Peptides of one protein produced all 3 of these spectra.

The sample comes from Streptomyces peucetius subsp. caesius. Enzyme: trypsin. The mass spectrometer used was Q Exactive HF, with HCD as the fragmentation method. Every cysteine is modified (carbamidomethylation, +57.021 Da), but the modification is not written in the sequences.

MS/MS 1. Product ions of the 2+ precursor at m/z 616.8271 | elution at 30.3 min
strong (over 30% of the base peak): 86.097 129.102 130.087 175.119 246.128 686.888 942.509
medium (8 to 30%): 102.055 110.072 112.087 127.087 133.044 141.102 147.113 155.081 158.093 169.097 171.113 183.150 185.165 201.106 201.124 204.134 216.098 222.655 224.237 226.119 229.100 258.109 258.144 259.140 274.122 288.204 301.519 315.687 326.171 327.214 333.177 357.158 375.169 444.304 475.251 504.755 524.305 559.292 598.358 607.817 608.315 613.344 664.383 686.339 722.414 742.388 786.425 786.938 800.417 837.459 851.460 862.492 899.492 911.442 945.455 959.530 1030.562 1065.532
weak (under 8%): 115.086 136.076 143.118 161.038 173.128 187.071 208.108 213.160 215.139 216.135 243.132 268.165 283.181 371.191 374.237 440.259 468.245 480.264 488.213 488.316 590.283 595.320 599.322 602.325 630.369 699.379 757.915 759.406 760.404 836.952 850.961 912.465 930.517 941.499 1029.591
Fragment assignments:
  175.119 y1
  288.204 y2
  444.304 y3
  630.369 y5
  315.687 y5^2
  759.406 y6
  959.530 y8
  480.264 y8^2
  274.122 b2
  375.169 b3
  945.455 b8
  158.093 y1-17
  613.344 y5-17
  742.388 y6-17
  942.509 y8-17
  357.158 b3-18
  133.044 a1
  246.128 a2
  607.817 parent-18^2
  608.315 parent-17^2
  86.097 Imm-L/I
  102.055 Imm-E
  112.087 Imm-R-17
Top hit: CITVEADRLR (99%)

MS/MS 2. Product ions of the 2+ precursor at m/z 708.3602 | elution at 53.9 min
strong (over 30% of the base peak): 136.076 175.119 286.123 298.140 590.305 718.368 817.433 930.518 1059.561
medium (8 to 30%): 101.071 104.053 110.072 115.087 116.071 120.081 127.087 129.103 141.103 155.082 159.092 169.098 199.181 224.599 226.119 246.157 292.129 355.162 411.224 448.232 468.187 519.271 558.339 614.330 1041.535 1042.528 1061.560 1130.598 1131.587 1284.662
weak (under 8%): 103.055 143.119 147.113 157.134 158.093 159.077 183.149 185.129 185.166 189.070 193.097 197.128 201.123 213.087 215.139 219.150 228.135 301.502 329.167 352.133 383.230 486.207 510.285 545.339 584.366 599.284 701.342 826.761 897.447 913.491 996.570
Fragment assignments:
  175.119 y1
  246.157 y2
  448.232 y4
  519.271 y5
  590.305 y6
  718.368 y7
  817.433 y8
  930.518 y9
  1059.561 y10
  1130.598 y11
  614.330 y12^2
  1284.662 y13
  189.070 b2
  286.123 b3
  486.207 b5
  599.284 b6
  897.447 b9
  158.093 y1-17
  701.342 y7-17
  913.491 y9-17
  1041.535 y10-18
  1042.528 y10-17
  468.187 b5-18
  127.087 internal-GP-28
  141.103 internal-PA-28
  155.082 internal-GP
  169.098 internal-PA
  226.119 internal-GPA
  228.135 internal-VQ
  298.140 internal-PAE
  355.162 internal-GPAE
  411.224 internal-PAEL
  101.071 Imm-Q
  104.053 Imm-M
Top hit: MGPAELVQAAAMAR (99%)

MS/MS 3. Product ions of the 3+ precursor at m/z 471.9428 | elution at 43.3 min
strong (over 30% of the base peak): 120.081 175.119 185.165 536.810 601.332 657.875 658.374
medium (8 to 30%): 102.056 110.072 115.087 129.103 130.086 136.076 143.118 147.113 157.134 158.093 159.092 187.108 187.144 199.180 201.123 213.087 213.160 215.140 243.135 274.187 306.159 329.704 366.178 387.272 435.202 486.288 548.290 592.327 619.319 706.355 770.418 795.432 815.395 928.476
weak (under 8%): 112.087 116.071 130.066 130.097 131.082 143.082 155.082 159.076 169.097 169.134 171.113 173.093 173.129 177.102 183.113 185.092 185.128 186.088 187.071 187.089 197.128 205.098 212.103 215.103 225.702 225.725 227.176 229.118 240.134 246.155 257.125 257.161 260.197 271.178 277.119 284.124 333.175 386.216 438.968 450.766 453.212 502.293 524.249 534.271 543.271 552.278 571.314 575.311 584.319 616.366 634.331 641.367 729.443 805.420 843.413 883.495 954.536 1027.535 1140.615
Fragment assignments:
  175.119 y1
  274.187 y2
  387.272 y3
  329.704 y5^2
  450.766 y7^2
  486.288 y8^2
  536.810 y9^2
  601.332 y10^2
  657.875 y11^2
  213.160 b2
  1027.535 b9
  158.093 y1-17
  257.161 y2-17
  770.418 y6-17
  883.495 y7-17
  954.536 y8-17
  592.327 y10-18^2
  185.165 a2
  155.082 internal-TA-18
  157.134 internal-AL-28
  173.093 internal-TA
  185.128 internal-AL
  201.123 internal-DL-28
  215.140 internal-LE-28
  229.118 internal-DL
  243.135 internal-LE
  102.056 Imm-E
  112.087 Imm-R-17
  658.374 y11^2 iso1
Top hit: VLETALERDLVR (99%)

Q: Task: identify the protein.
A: Sugar-binding domain-containing protein (OGH68_05990, A0ABY6IHC4).

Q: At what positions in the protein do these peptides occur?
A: MGPAELVQAAAMAR (1-14), VLETALERDLVR (40-51), CITVEADRLR (260-269).

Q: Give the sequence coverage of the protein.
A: Coverage = 36/334 residues = 11%.